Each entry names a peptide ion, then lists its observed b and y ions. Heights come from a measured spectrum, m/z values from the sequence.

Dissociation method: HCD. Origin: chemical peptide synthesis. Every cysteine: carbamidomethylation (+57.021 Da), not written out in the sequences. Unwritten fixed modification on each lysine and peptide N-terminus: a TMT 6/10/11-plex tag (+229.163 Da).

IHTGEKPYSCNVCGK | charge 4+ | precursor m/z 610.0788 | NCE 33
1) 217.152	100 "y2++"
2) 240.660	200 "b2++"
3) 291.184	200 "b3++"
4) 297.168	1500 "y3++"
5) 319.695	200 "b4++"
6) 343.254	500 "b1"
7) 346.702	200 "y4++"
8) 375.566	900 "b6+++"
9) 376.276	1100 "y1"
10) 384.216	500 "b5++"
11) 407.917	300 "b7+++"
12) 433.297	6602 "y2"
13) 462.271	700 "b8+++"
14) 480.313	700 "b2"
15) 491.282	800 "b9+++"
16) 544.625	800 "b10+++"
17) 562.845	6499 "b6++"
18) 581.361	100 "b3"
19) 582.640	3999 "b11+++"
20) 593.328	10000 "y3"
21) 600.644	800 "y11+++"
22) 611.371	100 "b7++"
23) 615.662	1801 "b12+++"
24) 657.313	100 "y9++"
25) 692.396	1000 "y4"
26) 692.903	1100 "b8++"
27) 736.419	900 "b9++"
28) 767.425	300 "b5"
29) 806.439	200 "y5"
30) 816.434	700 "b10++"
31) 873.456	3101 "b11++"
32) 922.990	700 "b12++"

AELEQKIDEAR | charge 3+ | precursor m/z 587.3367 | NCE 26
1) 175.119	1200 "y1"
2) 246.156	5601 "y2"
3) 301.207	200 "b1"
4) 375.199	3201 "y3"
5) 430.250	600 "b2"
6) 490.226	100 "y4"
7) 543.334	300 "b3"
8) 544.817	1400 "y7++"
9) 579.350	1200 "b6++"
10) 603.310	100 "y5"
11) 635.892	800 "b7++"
12) 665.880	700 "y9++"
13) 672.377	800 "b4"
14) 693.406	7798 "b8++"
15) 730.401	700 "y10++"
16) 757.927	10000 "b9++"
17) 793.445	2000 "b10++"

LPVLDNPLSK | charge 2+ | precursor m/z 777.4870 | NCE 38
1) 343.254	10000 "b1"
2) 376.276	3401 "y1"
3) 440.307	500 "b2"
4) 463.308	2200 "y2"
5) 539.375	1600 "b3"
6) 576.392	500 "y3"
7) 606.363	1000 "y9++"
8) 652.460	800 "b4"
9) 673.445	5098 "y4"
10) 767.486	2700 "b5"
11) 787.488	3999 "y5"
12) 881.529	1200 "b6"
13) 902.514	1400 "y6"
14) 978.582	100 "b7"
15) 1015.599	1500 "y7"
16) 1091.666	200 "b8"
17) 1114.667	400 "y8"
18) 1211.720	5200 "y9"

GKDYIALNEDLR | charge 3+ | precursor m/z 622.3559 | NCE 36
1) 175.119	1300 "y1"
2) 288.203	10000 "y2"
3) 322.728	100 "b2++"
4) 380.242	4700 "b3++"
5) 403.230	300 "y3"
6) 461.774	900 "b4++"
7) 518.316	1000 "b5++"
8) 553.834	1500 "b6++"
9) 610.376	600 "b7++"
10) 646.315	100 "y5"
11) 667.398	400 "b8++"
12) 731.919	200 "b9++"
13) 789.432	2100 "b10++"
14) 789.938	1899 "y11++"
15) 830.437	200 "y7"
16) 845.974	100 "b11++"
17) 1106.584	200 "y9"

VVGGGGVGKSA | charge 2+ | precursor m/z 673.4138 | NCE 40
1) 329.239	10000 "b1"
2) 428.307	3201 "b2"
3) 485.328	1300 "b3"
4) 534.345	800 "y3"
5) 542.350	900 "b4"
6) 585.374	1200 "b9++"
7) 591.366	2800 "y4"
8) 599.371	800 "b5"
9) 628.890	500 "b10++"
10) 656.393	1801 "b6"
11) 690.435	600 "y5"
12) 747.456	700 "y6"
13) 755.461	1100 "b7"
14) 804.478	800 "y7"
15) 812.483	600 "b8"
16) 861.499	1200 "y8"
17) 918.521	3401 "y9"
18) 1017.589	3401 "y10"

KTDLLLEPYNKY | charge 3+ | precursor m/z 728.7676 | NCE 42
1) 294.218	100 "b1++"
2) 402.255	10000 "b3++"
3) 458.797	2900 "b4++"
4) 515.339	2700 "b5++"
5) 539.339	700 "y2"
6) 571.881	700 "b6++"
7) 587.428	300 "b1"
8) 636.402	400 "b7++"
9) 653.382	1100 "y3"
10) 803.503	1300 "b3"
11) 816.445	700 "y4"
12) 913.498	1400 "y5"
13) 916.587	600 "b4"
14) 1029.671	500 "b5"
15) 1042.541	200 "y6"
16) 1142.755	200 "b6"
17) 1155.625	100 "y7"
18) 1271.797	200 "b7"

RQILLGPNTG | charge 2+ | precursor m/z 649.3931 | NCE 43
1) 177.087	4143 "y2"
2) 291.130	1000 "y3"
3) 386.271	6713 "b1"
4) 388.183	2857 "y4"
5) 427.295	5000 "b5++"
6) 445.204	1286 "y5"
7) 455.805	9425 "b6++"
8) 504.332	4570 "b7++"
9) 514.330	4286 "b2"
10) 561.353	5427 "b8++"
11) 627.414	6713 "b3"
12) 740.498	10000 "b4"
13) 910.604	8142 "b6"
14) 1121.699	1715 "b8"